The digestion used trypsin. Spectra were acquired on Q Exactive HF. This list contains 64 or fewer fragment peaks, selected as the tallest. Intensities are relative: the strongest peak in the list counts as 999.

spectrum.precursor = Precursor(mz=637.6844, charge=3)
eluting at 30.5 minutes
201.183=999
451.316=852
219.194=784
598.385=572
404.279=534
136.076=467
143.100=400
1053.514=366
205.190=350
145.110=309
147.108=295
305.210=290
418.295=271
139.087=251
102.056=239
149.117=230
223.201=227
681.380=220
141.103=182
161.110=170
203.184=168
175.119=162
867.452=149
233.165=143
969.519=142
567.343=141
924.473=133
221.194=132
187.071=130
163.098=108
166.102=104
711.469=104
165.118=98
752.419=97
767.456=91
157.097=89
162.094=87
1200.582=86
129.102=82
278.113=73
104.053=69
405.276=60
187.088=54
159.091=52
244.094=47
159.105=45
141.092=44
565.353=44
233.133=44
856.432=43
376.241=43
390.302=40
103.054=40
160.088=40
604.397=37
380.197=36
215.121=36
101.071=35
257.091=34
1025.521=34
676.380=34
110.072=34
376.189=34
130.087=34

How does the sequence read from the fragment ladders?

The precursor ion at m/z 637.6844 carries charge 3+, so its neutral mass is 1910.031 Da.

Starting from water plus a proton (19.018), the y series reads from the C-terminus:
y1 451.316: +432.298 = K(+304.21)
y2 598.385: +147.069 = F
y3 711.469: +113.084 = L/I
Subtracting the last y ion from MH+: 1199.57 = a stretch that the mass alone does not identify

Start at 1.007 (a proton) and follow the b series from the N-terminus:
b1 404.279: +403.272 = V with the terminal +304.21
b2 567.343: +163.064 = Y
b3 681.380: +114.037 = N
b4 752.419: +71.039 = A
b5 867.452: +115.033 = D
b6 924.473: +57.021 = G
b7 1053.514: +129.041 = E
b8 1200.582: +147.068 = F
From the final b ion to the full peptide (MH+, water subtracted): 692.45 = a stretch that the mass alone does not identify

With a calculated mass of 1910.040 Da, [iTRAQ8plex]-VYNADGEFLFK[iTRAQ8plex] is the matched peptide. The steps do not tell L from I, so the letters chosen there are not shown by the ladders.

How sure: very strong, 99%
Ions assigned: 451.316 (y1), 598.385 (y2), 711.469 (y3), 404.279 (b1), 567.343 (b2), 681.380 (b3), 752.419 (b4), 867.452 (b5), 924.473 (b6), 1053.514 (b7), 1200.582 (b8), 1025.521 (a7), 244.094 (int(ADG)), 102.056 (imm E), 136.076 (imm Y), 305.210 (whole tag)